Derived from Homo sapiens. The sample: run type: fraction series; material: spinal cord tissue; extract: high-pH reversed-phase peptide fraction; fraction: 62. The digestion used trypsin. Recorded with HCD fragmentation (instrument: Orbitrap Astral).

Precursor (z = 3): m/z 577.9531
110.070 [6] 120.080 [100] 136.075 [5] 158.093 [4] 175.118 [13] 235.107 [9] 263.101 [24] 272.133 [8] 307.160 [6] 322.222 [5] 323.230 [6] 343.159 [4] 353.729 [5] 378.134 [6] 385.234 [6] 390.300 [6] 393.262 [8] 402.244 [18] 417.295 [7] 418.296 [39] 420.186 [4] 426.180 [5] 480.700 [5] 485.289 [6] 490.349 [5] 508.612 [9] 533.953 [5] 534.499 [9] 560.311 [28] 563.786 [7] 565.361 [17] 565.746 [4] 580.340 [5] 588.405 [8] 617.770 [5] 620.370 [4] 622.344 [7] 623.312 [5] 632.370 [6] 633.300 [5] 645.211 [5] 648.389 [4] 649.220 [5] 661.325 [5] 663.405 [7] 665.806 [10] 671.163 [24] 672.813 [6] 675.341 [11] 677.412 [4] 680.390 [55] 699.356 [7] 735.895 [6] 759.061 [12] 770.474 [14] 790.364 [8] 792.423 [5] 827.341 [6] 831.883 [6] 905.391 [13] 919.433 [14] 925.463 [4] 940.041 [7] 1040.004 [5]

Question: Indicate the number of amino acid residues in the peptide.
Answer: 12 residues long.

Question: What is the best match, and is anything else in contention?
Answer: [TMTpro]-IFDFDDDGTLNR
Assignment confidence: 99%
Other possibilities: nothing close

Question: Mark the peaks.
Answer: imm(F) = 120.080, y_1-NH3 = 158.093, y_1 = 175.118, int. FD-CO = 235.107, int. FD = 263.101, y_2-NH3 = 272.133, a_1 = 390.300, y_3 = 402.244, b_1 = 418.296, y_5 = 560.311, b_2 = 565.361, y_6 = 675.341, b_3 = 680.390, y_7 = 790.364, y_8 = 905.391

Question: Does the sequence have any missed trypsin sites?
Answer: The peptide contains none.